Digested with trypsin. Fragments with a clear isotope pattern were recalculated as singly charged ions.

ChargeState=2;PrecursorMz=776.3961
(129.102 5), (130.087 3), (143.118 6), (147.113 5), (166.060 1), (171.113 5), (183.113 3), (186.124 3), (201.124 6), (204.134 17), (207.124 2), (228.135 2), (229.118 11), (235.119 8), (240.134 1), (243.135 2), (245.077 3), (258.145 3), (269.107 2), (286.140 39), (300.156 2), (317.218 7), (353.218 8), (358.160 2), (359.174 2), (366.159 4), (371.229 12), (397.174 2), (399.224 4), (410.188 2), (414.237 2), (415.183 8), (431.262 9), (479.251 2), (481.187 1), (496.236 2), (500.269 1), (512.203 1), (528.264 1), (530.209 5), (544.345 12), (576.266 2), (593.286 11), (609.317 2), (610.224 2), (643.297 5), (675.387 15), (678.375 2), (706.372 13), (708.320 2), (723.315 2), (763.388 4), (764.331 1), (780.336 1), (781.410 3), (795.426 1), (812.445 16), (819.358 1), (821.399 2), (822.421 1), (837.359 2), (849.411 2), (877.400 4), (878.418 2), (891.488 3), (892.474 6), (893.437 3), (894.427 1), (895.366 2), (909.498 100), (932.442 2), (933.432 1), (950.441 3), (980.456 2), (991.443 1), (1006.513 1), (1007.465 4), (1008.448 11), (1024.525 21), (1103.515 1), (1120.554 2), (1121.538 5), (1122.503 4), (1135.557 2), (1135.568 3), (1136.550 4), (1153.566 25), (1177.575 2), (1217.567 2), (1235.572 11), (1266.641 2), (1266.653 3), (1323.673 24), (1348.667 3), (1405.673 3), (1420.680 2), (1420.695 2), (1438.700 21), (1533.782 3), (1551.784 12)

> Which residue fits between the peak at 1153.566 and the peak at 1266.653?
The distance between the peaks is 113.087, which fits the residue mass of leucine or isoleucine (L/I), 113.084.

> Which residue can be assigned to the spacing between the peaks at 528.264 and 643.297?
The observed gap, 115.033, agrees with the residue mass of aspartate (D), 115.027.

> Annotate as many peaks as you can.
y1 +K 147.11, y2 +G 204.13, y3 +L 317.22, y4 +N 431.26, y5 +L 544.35, y6 +M 675.39, y7 +H 812.45, y8 +P 909.50, y9 +D 1024.53, y10 +E 1153.57, y11 +L 1266.65, y12 +G 1323.67, y13 +D 1438.70, b2 +ID 229.12, b3 +G 286.14, b4 +L 399.22, b5 +E 528.26, b6 +D 643.30, b8 +PH 877.40, b9 +M 1008.45, b10 +L 1121.54, b11 +N 1235.57, b12 +L 1348.67, b13 +G 1405.67, y1-H2O 129.10, y1-NH3 130.09, y2-H2O 186.12, y4-NH3 414.24, y7-NH3 795.43, y8-NH3 892.47, y9-H2O 1006.51, y10-H2O 1135.56, y10-NH3 1136.55, y13-H2O 1420.70, b10-H2O 1103.52, b11-H2O 1217.57, a2 201.12, a3 258.15, a4 371.23, a5 500.27, a8 849.41, a9 980.46, parent 1551.78, int GL-CO 143.12, int GL 171.11, int PH-CO 207.12, int LN 228.14, int PH 235.12, int LE 243.14, int ED 245.08, int HM 269.11, int GLE 300.16, int LED 358.16, int MLN 359.17, int PHM 366.16, int DGLE 415.18, int DPHM 481.19, int HMLN 496.24, int PHMLN 593.29, int PHMLNL 706.37

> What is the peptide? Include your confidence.
- IDGLEDPHMLNLGK - almost certain

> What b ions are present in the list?
b2, b3, b4, b5, b6, b8, b9, b10, b11, b12 and b13.

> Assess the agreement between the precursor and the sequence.
The error is +0.9 ppm relative to the theoretical m/z of 776.3954.

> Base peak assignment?
That peak, m/z 909.498, is y8: the last 8 residues (PHMLNLGK), charge 1+.

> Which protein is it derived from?
Pre-rRNA-processing protein TSR1 homolog (LOC113502382, A0A7E5WGA3, Trichoplusia ni), residues 300 to 313.